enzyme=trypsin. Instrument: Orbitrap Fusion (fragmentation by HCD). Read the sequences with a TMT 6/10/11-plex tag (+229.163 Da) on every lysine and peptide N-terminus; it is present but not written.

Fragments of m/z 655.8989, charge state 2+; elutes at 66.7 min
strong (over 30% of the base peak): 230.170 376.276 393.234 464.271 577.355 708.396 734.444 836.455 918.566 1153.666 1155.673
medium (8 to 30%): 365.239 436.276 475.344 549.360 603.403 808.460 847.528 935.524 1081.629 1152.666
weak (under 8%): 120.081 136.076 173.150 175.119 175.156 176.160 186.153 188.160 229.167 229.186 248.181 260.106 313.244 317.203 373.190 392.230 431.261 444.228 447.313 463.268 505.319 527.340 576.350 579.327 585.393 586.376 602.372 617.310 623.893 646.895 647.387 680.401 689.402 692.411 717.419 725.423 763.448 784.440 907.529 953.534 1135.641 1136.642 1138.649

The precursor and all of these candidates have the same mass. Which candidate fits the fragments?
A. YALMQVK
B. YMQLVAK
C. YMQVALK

Answer A: YALMQVK. The b and y ions that match come to 12 for A, 5 for B and 4 for C.

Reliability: almost certain
Peak identities: [(230.170, "whole tag"), (464.271, "b2"), (577.355, "b3"), (376.276, "y1"), (393.234, "b1"), (836.455, "b5"), (734.444, "y4"), (708.396, "b4"), (918.566, "y6"), (475.344, "y2"), (603.403, "y3"), (365.239, "a1"), (847.528, "y5"), (935.524, "b6"), (436.276, "a2"), (549.360, "a3"), (808.460, "a5"), (586.376, "y3-NH3"), (680.401, "a4"), (647.387, "parent-NH3²⁺"), (260.106, "MQ internal"), (907.529, "a6"), (136.076, "imm Y"), (585.393, "y3-H2O"), (373.190, "LMQ internal"), (444.228, "ALMQ internal"), (646.895, "parent-H2O²⁺"), (717.419, "y4-NH3")]